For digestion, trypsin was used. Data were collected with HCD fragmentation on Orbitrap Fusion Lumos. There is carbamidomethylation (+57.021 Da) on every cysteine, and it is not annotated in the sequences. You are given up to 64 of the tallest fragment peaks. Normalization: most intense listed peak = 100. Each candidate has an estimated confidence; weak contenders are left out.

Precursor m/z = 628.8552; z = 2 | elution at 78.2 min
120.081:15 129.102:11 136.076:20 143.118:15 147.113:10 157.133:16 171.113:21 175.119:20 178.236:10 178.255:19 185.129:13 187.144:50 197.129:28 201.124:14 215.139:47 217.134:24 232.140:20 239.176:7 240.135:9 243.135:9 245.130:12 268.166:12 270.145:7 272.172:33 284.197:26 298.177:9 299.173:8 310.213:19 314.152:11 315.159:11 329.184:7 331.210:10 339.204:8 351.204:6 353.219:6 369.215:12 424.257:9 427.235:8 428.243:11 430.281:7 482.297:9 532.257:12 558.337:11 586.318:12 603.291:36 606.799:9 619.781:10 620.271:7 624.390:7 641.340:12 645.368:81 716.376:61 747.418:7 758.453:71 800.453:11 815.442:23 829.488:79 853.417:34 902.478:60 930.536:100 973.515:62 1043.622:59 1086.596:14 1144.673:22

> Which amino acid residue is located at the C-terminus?
R (arginine).

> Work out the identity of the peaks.
175.119 y1 +R
272.172 y2 +P
532.257 y4 +ME
603.291 y5 +A
716.376 y6 +L
815.442 y7 +V
902.478 y8 +S
973.515 y9 +A
1086.596 y10 +I
171.113 b2 +VA
284.197 b3 +I
424.257 b5-H2O
143.118 a2

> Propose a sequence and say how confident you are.
  VAIASVLAMEPR (99%)
Probable co-eluting peptide: ITLTAISQVVGR (2+, m/z 629.38): b2 215.139, y2 232.140, y3 331.210, y4 430.281, y5 558.337, y6 645.368, y7 758.453, y8 829.488, y9 930.536, y10 1043.622, y11 1144.673